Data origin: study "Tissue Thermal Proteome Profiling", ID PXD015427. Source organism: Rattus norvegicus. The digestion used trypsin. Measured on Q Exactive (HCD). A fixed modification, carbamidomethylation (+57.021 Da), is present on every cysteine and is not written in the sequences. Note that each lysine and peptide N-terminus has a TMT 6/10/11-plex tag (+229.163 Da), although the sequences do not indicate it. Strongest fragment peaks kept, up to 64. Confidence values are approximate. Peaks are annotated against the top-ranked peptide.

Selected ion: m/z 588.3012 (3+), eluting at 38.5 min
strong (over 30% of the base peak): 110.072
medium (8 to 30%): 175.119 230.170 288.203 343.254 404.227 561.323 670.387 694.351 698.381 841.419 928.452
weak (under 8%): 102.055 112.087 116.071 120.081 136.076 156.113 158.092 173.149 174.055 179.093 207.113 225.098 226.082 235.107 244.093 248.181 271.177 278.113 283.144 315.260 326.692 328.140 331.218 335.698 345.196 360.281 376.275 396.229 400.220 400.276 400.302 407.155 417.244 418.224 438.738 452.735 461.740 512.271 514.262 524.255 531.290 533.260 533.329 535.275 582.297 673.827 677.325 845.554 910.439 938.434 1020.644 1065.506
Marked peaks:
m/z 175.12: y(1)
m/z 288.20: y(2)
m/z 417.24: y(3)
m/z 531.29: y(4)
m/z 694.35: y(5)
m/z 841.42: y(6)
m/z 928.45: y(7)
m/z 1065.51: y(8)
m/z 533.26: y(8)^2+
m/z 343.25: b(1)
m/z 561.32: b(2)
m/z 698.38: b(3)
m/z 418.22: b(4)^2+
m/z 461.74: b(5)^2+
m/z 535.28: b(6)^2+
m/z 673.83: b(8)^2+
m/z 158.09: y(1)-17
m/z 271.18: y(2)-17
m/z 400.22: y(3)-17
m/z 514.26: y(4)-17
m/z 677.33: y(5)-17
m/z 910.44: y(7)-18
m/z 524.26: y(8)-18^2+
m/z 452.74: b(5)-18^2+
m/z 315.26: a(1)
m/z 533.33: a(2)
m/z 670.39: a(3)
m/z 582.30: precursor-18^3+
m/z 207.11: int. SF-28
m/z 225.10: int. HS
m/z 226.08: int. NE-18
m/z 235.11: int. SF
m/z 244.09: int. NE
m/z 278.11: int. YN
m/z 407.16: int. YNE
m/z 102.06: immonium E
m/z 110.07: immonium H
m/z 112.09: immonium R-17
m/z 120.08: immonium F
m/z 136.08: immonium Y
m/z 230.17: intact tag
Top hit: IW[Dioxidation]HHSFYNELR (prob. 90%)
Modifications: dioxidation on W2 | Calculated mass: 1761.8790 Da | Precursor error: +1.6 ppm | Explained intensity: 83% | Bonds covered: 10 of 10 | Neutral mass: 1761.882 Da